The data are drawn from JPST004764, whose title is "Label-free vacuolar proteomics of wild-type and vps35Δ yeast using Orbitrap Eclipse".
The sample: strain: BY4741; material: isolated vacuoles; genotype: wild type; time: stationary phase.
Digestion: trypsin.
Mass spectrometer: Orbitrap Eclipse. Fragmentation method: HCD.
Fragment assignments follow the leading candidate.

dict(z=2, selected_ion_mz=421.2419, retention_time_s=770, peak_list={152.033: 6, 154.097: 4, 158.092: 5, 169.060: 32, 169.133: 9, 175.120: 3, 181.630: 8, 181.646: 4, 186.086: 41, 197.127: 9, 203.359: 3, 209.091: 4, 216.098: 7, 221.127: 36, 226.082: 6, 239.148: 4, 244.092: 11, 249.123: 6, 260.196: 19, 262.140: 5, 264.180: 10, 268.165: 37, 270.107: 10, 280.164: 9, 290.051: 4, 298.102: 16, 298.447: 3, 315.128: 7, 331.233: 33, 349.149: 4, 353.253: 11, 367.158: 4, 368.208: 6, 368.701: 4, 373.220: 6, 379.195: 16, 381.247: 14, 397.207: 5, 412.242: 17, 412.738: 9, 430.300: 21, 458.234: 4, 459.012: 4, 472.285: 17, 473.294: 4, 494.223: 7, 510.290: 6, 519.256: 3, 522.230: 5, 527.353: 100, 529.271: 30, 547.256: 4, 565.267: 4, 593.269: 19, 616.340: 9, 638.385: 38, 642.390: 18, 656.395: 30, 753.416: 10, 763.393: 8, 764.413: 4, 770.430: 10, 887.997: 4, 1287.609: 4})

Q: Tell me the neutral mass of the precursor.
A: 840.469 Da, i.e. (m/z − 1.00728) × 2.

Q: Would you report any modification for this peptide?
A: Modifications to report: none.

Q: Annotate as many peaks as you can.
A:
y2 260.196
y3 331.233
y4 430.300
y5 527.353
y5(2+) 264.180
y6 656.395
y7 770.430
b2 186.086
b3 315.128
y6-H2O 638.385
y7-NH3 753.416
b2-NH3 169.060
b3-NH3 298.102
b5-NH3 494.223
a2 158.092
internal-PV-CO 169.133
internal-PV 197.127
internal-NE-CO 216.098
internal-NE-H2O 226.082
internal-NE 244.092
internal-PVA 268.165
internal-PVAI 381.247
internal-EPVA 397.207

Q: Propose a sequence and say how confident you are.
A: ANEPVAIK
How sure: 99%

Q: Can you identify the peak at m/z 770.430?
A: m/z 770.430 is labelled y7, which refers to the last 7 residues (NEPVAIK), charge 1+.

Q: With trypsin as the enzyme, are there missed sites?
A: Missed sites: 0.